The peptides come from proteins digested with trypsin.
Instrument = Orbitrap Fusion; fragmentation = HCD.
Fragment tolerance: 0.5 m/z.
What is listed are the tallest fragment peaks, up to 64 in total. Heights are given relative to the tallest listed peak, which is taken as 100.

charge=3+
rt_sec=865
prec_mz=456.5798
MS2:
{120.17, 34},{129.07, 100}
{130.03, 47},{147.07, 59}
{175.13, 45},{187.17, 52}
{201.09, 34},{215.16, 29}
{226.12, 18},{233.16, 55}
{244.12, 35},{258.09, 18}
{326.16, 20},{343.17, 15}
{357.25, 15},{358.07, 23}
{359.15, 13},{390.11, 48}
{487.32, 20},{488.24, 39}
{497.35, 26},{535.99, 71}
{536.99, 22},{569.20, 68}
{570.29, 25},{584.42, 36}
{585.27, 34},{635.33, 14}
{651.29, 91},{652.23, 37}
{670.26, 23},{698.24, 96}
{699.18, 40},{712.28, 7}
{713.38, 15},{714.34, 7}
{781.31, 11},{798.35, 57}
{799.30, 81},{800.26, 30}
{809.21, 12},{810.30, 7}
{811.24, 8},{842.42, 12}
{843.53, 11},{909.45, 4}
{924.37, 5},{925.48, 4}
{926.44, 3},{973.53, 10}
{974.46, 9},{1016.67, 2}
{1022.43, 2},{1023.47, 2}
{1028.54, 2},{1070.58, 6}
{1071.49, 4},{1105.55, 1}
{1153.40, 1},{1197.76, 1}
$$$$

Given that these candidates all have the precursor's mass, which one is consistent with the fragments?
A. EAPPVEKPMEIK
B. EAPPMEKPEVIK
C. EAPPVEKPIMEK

B
For the b and y ions, the match counts are 7 for A, 13 for B and 7 for C.

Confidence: 99%
Interpreted peaks: 129.07 [y1-H2O]; 535.99 [y9^2]; 147.07 [y1]; 390.11 [y10^3]; 488.24 [y4]; 584.42 [y10^2]; 201.09 [b2]; 487.32 [y8^2]; 357.25 [y6^2]; 713.38 [y6]; 842.42 [y7]; 973.53 [y8]; 714.34 [y6 M+1]; 1070.58 [y9]; 1071.49 [y9 M+1]